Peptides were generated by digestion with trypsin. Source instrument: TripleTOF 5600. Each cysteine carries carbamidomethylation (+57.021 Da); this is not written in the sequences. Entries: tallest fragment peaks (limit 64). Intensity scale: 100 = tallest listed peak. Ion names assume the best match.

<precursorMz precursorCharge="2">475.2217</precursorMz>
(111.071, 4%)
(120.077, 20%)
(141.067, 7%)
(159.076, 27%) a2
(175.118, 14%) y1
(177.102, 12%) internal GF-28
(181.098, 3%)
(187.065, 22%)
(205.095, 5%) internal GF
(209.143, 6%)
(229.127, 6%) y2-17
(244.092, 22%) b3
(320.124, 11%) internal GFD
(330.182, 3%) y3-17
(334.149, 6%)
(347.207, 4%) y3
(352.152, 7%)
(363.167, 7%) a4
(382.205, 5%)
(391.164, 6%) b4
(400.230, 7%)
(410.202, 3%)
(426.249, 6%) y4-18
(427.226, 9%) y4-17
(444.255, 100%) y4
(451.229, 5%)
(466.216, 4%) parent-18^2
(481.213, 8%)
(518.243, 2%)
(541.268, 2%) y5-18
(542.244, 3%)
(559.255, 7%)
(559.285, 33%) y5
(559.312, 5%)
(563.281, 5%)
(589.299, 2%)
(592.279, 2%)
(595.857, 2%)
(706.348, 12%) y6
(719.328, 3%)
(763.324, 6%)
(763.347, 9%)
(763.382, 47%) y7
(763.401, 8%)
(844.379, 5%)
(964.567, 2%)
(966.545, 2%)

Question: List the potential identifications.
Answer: DAGFDPTAR, firm, 99%

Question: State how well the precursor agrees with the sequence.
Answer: The deviation from the calculated m/z of 475.2223 is -1.3 ppm.